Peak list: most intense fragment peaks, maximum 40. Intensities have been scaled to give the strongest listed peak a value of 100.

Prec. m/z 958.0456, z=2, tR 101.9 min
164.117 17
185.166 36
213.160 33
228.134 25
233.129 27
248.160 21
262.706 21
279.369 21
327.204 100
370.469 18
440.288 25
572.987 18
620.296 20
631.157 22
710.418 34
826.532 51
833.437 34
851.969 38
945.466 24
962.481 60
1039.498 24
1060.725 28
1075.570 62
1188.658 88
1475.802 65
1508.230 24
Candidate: VLNISSLLIEDDKNITK - 99%
Explained intensity: 69%; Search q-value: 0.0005; Source protein: Endonuclease CUE2 (CUE2, P36075); Taxon: Saccharomyces cerevisiae; Neutral mass: 1914.077 Da; Residues the ladder does not order: V1-L2, S5-L7, D11-I15, T16-K17
Assigned peaks:
164.117 17 none
185.166 36 a2
213.160 33 b2
228.134 25 LN internal
233.129 27 none
248.160 21 y2
262.706 21 none
279.369 21 none
327.204 100 b3
370.469 18 none
440.288 25 b4
572.987 18 none
620.296 20 none
631.157 22 none
710.418 34 b7-NH3
826.532 51 none
833.437 34 y7
851.969 38 y15^2
945.466 24 y8-NH3
962.481 60 y8
1039.498 24 none
1060.725 28 none
1075.570 62 y9
1188.658 88 y10
1475.802 65 y13
1508.230 24 none

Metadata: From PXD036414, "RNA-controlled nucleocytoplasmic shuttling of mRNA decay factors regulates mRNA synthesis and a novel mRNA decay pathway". The sample was obtained from Saccharomyces cerevisiae. Sample conditions: treatment: anti-FLAG pull-down (bait Xrn1-FLAG); extract: SDS-PAGE in-gel tryptic digest. Protein cleavage by trypsin. Instrument: Q Exactive; fragmentation: HCD.